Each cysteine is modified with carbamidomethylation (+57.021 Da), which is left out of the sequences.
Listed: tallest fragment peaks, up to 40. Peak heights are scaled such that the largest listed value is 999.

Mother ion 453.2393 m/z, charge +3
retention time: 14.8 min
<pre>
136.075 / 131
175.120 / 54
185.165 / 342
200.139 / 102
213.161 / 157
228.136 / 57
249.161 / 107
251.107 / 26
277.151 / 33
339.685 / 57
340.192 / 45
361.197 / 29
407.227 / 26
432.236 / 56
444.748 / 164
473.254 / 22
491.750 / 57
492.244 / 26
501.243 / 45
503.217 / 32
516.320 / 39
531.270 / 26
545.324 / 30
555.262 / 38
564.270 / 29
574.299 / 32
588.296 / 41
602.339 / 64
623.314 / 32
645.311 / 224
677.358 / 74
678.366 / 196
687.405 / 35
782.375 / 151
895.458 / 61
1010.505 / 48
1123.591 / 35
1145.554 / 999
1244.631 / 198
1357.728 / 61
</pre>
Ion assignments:
y1 +R 175.120
y5 531.270
y6 +G 588.296
y7 +G 645.311
y8 +H 782.375
y9 +I 895.458
y10 2+ +S 491.750
y11 +Y 1145.554
y12 +V 1244.631
b2 +IV 213.161
y11-H2O 2+ 564.270
a2 185.165
imm(Y) 136.075
Best match: IVYSIHGGPMAGR
Estimated confidence: secure
Mods: none; Formula: C60H96N18O16S; Error: -0.9 ppm; Share of listed intensity explained: 62%; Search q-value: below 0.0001; Observed mass: 1356.696 Da; Order not shown by the fragments: P9-G12

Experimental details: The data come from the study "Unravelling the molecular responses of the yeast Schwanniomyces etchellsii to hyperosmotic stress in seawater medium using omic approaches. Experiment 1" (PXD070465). Sample details: organism: Schwanniomyces etchellsii; strain: CECT 11406; material: yeast cells. Digest: trypsin. The spectra were recorded on TripleTOF 6600+.